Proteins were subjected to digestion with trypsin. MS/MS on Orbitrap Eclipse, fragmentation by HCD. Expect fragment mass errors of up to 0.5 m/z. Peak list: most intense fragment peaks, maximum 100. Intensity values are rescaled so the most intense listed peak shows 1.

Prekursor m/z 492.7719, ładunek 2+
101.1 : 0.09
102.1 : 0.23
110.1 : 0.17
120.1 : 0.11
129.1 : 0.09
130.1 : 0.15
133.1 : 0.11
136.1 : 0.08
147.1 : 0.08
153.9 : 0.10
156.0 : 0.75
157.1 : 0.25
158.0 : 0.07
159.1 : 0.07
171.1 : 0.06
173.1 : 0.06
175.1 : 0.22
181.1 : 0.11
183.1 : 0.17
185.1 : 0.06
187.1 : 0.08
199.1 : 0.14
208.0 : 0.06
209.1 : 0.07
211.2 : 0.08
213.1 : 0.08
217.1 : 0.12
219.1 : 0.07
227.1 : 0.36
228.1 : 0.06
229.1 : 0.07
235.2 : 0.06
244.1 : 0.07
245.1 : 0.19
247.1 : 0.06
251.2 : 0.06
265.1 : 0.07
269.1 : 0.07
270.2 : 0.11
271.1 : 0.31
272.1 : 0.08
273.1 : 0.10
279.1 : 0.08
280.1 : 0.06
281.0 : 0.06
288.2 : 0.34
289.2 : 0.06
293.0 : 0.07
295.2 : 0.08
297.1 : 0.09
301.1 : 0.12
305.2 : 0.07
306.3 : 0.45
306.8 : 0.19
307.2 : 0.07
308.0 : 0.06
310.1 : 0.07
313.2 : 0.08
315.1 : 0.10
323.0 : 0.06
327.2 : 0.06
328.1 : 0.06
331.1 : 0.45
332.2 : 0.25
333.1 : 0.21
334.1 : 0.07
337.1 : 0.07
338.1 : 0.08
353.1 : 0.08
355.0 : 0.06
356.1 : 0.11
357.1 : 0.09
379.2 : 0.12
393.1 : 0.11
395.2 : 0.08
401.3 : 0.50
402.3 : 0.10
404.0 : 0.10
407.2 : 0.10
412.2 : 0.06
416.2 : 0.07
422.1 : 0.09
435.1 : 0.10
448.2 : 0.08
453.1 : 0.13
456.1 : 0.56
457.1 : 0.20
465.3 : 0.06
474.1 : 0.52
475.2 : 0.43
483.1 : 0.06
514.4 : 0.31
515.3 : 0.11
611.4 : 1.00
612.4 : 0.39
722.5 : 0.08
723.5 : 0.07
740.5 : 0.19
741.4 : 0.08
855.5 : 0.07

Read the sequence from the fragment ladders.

Neutral precursor mass: 983.529 Da, from m/z 492.7719 at charge 2+.

In the y series, reading runs from the C-terminus and begins at water plus a proton (19.018):
y1 175.1: +156.1 = R
y2 288.2: +113.1 = L/I
y3 401.3: +113.1 = L/I
y4 514.4: +113.1 = L/I
y5 611.4: +97.0 = P
y6 740.5: +129.1 = E
y7 855.5: +115.0 = D
From the last y ion up to MH+: 129.0 = E

Match: EDEPLLIR, calculated mass 983.529 Da. These steps cannot tell L from I.

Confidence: 0.99
Identified fragments:
ion	m/z
a(1)	102.1
y(1)	175.1
a(2)	217.1
b(2)-H2O	227.1
b(2)	245.1
y(2)-H2O	270.2
y(2)	288.2
y(5)²⁺	306.3
b(3)-H2O	356.1
y(3)	401.3
y(3) isotope	402.3
b(4)-H2O	453.1
y(4)	514.4
y(4) isotope	515.3
y(5)	611.4
y(5) isotope	612.4
y(6)-H2O	722.5
y(6)	740.5
y(6) isotope	741.4
y(7)	855.5